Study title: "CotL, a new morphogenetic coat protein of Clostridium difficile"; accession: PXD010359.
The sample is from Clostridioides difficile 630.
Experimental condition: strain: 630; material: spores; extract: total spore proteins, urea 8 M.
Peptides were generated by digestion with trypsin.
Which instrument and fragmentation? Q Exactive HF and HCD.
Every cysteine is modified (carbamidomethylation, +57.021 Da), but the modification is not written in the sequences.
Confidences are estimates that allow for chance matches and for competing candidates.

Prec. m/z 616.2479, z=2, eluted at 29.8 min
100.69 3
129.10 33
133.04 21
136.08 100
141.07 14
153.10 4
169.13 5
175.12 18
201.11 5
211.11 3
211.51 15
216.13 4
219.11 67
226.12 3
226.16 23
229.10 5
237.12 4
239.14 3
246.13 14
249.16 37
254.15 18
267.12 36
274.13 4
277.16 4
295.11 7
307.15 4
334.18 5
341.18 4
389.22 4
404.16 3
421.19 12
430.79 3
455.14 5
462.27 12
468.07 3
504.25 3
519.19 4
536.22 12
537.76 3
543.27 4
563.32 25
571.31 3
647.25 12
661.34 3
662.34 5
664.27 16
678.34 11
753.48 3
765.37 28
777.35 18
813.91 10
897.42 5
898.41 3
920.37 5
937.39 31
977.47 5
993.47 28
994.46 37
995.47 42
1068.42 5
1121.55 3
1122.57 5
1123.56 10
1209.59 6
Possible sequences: {"YMCLQDNCK": "very high"}
Monoisotopic mass: 1230.4832 Da | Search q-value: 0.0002 | Taxon: Clostridioides difficile
Annotation: 307.15 y2; 421.19 y3; 536.22 y4; 664.27 y5; 777.35 y6; 937.39 y7; 1068.42 y8; 295.11 b2; 455.14 b3; 129.10 y1-18; 404.16 y3-17; 647.25 y5-17; 920.37 y7-17; 267.12 a2; 133.04 immonium C(cam); 136.08 immonium Y